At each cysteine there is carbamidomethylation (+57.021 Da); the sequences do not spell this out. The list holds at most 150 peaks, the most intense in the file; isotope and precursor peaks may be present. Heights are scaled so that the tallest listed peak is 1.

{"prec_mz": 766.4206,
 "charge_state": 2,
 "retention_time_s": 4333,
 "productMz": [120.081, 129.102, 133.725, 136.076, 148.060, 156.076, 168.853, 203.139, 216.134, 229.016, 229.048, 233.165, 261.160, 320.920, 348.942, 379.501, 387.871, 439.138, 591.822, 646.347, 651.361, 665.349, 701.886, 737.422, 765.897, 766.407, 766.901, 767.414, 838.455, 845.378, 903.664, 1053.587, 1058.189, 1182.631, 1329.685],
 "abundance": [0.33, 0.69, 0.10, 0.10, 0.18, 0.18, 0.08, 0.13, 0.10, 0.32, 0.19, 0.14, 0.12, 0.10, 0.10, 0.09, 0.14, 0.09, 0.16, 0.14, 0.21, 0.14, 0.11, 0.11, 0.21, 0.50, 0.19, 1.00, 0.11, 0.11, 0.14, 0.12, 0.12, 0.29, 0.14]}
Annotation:
- 203.139: y2
- 216.134: b2
- 1053.587: b10
- 1182.631: b11
- 591.822: b11 2+
- 1329.685: b12
- 665.349: b12 2+
- 120.081: immonium F
Best match: KSPVAKDVDLEFLA, 0.90
Molecular formula: C70H114N16O22
Precursor mass error: -1.8 ppm
Explained intensity: 20%
Bond coverage: 4 of 13
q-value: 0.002
Order taken from the database: K1-S2, P3-L10, L13-A14

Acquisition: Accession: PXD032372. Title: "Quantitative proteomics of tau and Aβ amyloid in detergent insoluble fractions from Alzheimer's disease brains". Species of origin: Homo sapiens. Recorded for this sample: material: frontal cortex; clinical group: Alzheimer's disease. Proteins were cut into peptides with Lys-N. Recorded with HCD fragmentation (instrument: Orbitrap Eclipse).